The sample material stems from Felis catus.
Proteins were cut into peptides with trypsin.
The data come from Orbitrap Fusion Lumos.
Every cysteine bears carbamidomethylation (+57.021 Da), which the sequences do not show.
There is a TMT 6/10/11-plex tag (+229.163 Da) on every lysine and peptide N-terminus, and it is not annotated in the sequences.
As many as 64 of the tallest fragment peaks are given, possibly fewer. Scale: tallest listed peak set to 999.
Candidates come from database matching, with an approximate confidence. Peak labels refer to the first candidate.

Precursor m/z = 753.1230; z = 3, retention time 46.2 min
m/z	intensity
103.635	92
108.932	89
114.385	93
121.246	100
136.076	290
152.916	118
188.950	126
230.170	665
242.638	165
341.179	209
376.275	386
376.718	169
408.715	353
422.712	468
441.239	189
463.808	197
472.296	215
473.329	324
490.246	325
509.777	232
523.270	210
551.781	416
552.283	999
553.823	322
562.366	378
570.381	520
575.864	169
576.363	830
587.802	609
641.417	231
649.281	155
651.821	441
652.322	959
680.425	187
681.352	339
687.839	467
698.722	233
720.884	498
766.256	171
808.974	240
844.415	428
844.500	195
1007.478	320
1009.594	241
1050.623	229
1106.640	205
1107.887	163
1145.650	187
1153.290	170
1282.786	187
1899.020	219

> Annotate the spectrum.
376.28 (y1 +K), 473.33 (y2 +P), 570.38 (y3 +P), 641.42 (y4 +A), 1009.59 (y8), 1106.64 (y9 +P), 553.82 (y9++), 472.30 (b2 +LE), 463.81 (b4++ +PK), 576.36 (b6++ +PQ), 808.97 (b11++), 844.50 (b12++ +A), 680.43 (internal PKPQ), 230.17 (whole tag)

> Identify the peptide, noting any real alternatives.
LEPKPQPPAAEAPPK [confident, 99%]

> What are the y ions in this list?
y1, y2, y3, y4, y8 and y9.

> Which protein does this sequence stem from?
Septin-type G domain-containing protein (SEPTIN9, A0ABI8A1R4), residues 291 to 305.

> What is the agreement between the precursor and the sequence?
Error +0.9 ppm vs. calculated m/z 753.1223.